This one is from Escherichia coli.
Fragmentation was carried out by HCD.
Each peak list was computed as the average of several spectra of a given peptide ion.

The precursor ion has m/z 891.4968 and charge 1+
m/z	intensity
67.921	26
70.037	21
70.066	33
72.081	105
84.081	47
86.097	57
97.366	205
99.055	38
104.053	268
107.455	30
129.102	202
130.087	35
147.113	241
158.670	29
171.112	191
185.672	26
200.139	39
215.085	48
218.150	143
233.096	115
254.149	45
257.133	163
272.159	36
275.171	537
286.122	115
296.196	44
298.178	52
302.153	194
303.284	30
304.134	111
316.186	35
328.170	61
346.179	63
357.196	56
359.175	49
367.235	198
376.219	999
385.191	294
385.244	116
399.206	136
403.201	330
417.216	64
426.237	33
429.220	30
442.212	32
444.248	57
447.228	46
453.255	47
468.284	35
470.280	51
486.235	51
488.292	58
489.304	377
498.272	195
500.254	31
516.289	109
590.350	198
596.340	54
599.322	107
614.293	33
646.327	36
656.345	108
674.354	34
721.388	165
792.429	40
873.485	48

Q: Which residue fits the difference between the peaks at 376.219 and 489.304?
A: The gap amounts to 113.085; the matching residue is leucine or isoleucine (L/I) at residue mass 113.084.

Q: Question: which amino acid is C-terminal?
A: That is lysine (K).

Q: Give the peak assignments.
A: 72.081 V immonium | 84.081 K-NH3 immonium | 86.097 L/I immonium | 104.053 M immonium | 129.102 y1-H2O | 147.113 y1 | 171.112 b2 | 200.139 y2-H2O | 215.085 internal MT-H2O | 218.150 y2 | 233.096 internal MT | 254.149 internal LTG-H2O | 272.159 internal LTG | 275.171 y3 | 286.122 internal AMT-H2O | 298.178 internal TLT-H2O | 302.153 b3 | 304.134 internal AMT | 316.186 internal TLT | 328.170 internal MTL-H2O | 346.179 internal MTL | 376.219 y4 | 385.191 b4-H2O | 403.201 b4 | 417.216 internal AMTL | 447.228 internal MTLT | 488.292 a5 | 489.304 y5 | 498.272 b5-H2O | 516.289 b5 | 590.350 y6 | 599.322 b6-H2O | 656.345 b7-H2O | 674.354 b7 | 721.388 y7 | 792.429 y8 | 873.485 prec-H2O

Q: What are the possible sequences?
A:
  VAMTLTGAK (almost certain)

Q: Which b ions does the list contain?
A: b2, b3, b4, b5 and b7.

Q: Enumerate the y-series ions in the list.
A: y1, y2, y3, y4, y5, y6, y7 and y8.

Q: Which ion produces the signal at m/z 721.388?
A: m/z 721.388 is assigned as y7, that is, the last 7 residues (MTLTGAK), charge 1+.